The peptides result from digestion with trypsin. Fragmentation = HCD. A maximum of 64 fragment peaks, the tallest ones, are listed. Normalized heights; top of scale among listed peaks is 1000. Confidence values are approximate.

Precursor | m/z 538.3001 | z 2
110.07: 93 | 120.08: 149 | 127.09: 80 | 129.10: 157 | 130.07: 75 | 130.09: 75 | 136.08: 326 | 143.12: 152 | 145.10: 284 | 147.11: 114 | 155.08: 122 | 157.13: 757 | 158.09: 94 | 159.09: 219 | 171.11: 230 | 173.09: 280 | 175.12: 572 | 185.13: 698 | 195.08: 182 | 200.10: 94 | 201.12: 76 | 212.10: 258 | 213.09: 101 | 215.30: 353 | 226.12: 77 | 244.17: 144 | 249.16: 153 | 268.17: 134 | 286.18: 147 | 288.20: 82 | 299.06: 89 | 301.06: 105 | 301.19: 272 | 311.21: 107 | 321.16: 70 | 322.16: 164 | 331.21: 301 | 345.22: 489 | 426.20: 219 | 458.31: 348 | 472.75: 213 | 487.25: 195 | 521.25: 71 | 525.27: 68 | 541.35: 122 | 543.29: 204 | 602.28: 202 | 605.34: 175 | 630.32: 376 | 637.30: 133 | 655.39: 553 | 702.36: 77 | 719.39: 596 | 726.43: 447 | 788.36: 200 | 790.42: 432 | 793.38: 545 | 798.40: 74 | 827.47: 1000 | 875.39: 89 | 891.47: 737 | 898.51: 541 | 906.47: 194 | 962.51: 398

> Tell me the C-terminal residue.
R, arginine.

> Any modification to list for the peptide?
Yes, oxidation on M6.

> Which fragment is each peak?
175.12  y1
288.20  y2
345.22  y3
458.31  y4
605.34  y5
719.39  y6
790.42  y7
891.47  y8
962.51  y9
185.13  b2
286.18  b3
158.09  y1-NH3
541.35  y5-CH4SO
655.39  y6-CH4SO
702.36  y6-NH3
726.43  y7-CH4SO
827.47  y8-CH4SO
898.51  y9-CH4SO
472.75  y9-H2O++
268.17  b3-H2O
157.13  a2

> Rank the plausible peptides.
* IATANM(ox)LGIR - near certain, 99%

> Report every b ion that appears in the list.
b2 and b3.

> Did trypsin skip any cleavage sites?
Zero.

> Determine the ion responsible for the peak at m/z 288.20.
The ion observed at m/z 288.20 is y2. It represents the last 2 residues (IR), charge 1+.

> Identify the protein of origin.
Large ribosomal subunit protein uL16m (MRPL16, Q9NX20, Homo sapiens), residues 218 to 227.